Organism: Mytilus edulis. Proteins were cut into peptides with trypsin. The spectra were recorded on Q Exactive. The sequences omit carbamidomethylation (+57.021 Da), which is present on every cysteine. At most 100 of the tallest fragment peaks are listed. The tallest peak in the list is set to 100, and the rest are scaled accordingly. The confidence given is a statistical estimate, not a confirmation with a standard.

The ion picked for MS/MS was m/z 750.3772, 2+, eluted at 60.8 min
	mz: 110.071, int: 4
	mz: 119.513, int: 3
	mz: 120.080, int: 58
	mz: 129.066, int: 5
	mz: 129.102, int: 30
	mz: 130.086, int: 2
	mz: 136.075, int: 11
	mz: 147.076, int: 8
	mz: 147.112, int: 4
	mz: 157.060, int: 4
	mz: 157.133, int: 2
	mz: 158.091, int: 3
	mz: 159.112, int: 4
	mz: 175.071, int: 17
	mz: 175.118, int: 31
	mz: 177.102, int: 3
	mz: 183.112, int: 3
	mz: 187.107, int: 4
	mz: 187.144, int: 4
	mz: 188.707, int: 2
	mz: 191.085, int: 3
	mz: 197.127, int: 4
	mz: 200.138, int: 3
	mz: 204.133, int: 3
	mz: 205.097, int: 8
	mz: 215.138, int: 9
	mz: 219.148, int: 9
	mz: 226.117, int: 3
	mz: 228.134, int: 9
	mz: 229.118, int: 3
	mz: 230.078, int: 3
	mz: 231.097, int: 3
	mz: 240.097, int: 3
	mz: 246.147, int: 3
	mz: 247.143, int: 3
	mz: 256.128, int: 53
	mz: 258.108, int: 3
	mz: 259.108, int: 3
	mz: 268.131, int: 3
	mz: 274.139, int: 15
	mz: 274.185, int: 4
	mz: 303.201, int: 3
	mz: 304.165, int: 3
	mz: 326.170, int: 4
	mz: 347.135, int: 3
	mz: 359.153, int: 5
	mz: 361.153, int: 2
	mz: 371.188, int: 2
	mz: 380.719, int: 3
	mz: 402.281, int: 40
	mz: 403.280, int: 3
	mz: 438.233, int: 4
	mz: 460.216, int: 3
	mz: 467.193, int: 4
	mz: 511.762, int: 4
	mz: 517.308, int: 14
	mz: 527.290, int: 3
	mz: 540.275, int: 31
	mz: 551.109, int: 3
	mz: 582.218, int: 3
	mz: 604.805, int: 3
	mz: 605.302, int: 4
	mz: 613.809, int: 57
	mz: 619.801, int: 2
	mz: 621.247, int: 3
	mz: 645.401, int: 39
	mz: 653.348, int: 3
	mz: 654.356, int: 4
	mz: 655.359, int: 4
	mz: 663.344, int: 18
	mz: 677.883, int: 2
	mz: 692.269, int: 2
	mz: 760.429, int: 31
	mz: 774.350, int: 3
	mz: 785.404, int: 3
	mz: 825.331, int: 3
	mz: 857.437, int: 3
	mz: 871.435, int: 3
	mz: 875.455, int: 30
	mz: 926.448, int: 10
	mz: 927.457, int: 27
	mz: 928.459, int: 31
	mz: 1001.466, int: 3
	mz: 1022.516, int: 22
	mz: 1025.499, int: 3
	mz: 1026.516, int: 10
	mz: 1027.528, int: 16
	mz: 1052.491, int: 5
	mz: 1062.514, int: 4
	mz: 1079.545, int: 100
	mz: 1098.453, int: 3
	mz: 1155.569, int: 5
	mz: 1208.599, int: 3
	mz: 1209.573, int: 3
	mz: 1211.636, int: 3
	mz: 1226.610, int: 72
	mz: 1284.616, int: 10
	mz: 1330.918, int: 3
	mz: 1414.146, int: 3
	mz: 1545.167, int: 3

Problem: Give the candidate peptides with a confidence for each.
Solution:
- SSVFGFDDKDKVR (prob. 99%)

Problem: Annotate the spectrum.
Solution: 120.080 (imm(F)), 147.076 (a2+), 157.060 (b2-H2O+), 158.091 (y1-NH3+), 159.112 (internal SV-CO), 175.071 (b2+), 175.118 (y1+), 177.102 (internal FG-CO), 187.107 (internal SV), 205.097 (internal FG), 219.148 (internal VF-CO), 246.147 (a3+), 247.143 (internal VF), 256.128 (b3-H2O+), 274.139 (b3+), 274.185 (y2+), 304.165 (internal VFG), 359.153 (internal DDK), 380.719 (y6++), 402.281 (y3+), 438.233 (y7++), 460.216 (b5-H2O+), 467.193 (internal FGFD), 511.762 (y8++), 517.308 (y4+), 540.275 (y9++), 604.805 (y10-H2O++), 605.302 (y10-NH3++), 613.809 (y10++), 645.401 (y5+), 663.344 (y11++), 760.429 (y6+), 857.437 (y7-H2O+), 875.455 (y7+), 1022.516 (y8+), 1062.514 (y9-NH3+), 1079.545 (y9+), 1208.599 (y10-H2O+), 1226.610 (y10+)

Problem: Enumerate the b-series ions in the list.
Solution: b2 and b3.

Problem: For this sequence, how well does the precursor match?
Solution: We calculate m/z 750.3781, so the error is -1.2 ppm.